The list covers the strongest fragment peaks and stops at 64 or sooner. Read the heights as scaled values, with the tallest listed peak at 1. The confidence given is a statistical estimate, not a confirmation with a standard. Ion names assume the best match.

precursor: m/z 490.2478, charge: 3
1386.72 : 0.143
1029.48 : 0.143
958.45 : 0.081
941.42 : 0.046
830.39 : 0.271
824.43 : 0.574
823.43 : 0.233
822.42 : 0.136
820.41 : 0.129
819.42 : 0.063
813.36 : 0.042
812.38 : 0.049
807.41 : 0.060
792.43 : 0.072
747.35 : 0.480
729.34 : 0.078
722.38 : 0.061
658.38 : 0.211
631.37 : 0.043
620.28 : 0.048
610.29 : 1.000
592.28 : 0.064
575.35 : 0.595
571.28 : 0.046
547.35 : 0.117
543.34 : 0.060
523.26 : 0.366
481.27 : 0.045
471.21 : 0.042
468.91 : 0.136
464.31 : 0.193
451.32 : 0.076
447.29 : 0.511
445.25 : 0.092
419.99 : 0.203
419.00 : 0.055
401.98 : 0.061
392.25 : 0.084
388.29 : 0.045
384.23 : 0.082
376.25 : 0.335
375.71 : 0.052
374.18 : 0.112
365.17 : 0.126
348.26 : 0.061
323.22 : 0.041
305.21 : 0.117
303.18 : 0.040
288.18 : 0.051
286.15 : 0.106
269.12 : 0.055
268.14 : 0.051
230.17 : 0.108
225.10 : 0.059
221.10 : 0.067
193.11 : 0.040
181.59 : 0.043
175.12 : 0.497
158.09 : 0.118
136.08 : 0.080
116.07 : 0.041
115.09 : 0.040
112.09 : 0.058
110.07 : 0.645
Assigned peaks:
- 175.12: y1 +R
- 303.18: y2 +Q
- 523.26: y4 +GY
- 610.29: y5 +S
- 747.35: y6 +H
- 374.18: y6 2+
- 376.25: b1 +(tmtpro)-A
- 447.29: b2 +A
- 575.35: b3 +Q
- 722.38: b4 +M(ox)
- 158.09: y1-NH3
- 286.15: y2-NH3
- 592.28: y5-H2O
- 729.34: y6-H2O
- 365.17: y6-H2O 2+
- 830.39: y7-CH4SO
- 958.45: y8-CH4SO
- 1029.48: y9-CH4SO
- 658.38: b4-CH4SO
- 348.26: a1
- 547.35: a3
- 468.91: precursor-CH4SO 3+
- 225.10: int HS
- 110.07: imm H
- 112.09: imm R-NH3
- 136.08: imm Y
- 305.21: cleaved tag
Possible sequences: {"(tmtpro)-AAQM(ox)HSGYQR": "99%"}
Modifications: a TMTpro tag on the N-terminus and oxidation on M4
Monoisotopic mass: 1467.7213 Da
Precursor error: +0.2 ppm
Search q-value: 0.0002
Source protein: RNA-binding protein 14 (Rbm14, Q8C2Q3)
Organism: Mus musculus
Measured neutral mass: 1467.722 Da
Stretches of unproven order: G7-Y8

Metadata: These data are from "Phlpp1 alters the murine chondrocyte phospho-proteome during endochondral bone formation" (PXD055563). organism=Mus musculus. Sample conditions: material: chondrocytes; extract: total protein (unenriched); fraction: 07. Peptides were produced with trypsin as the protease. MS instrument: Orbitrap Fusion Lumos.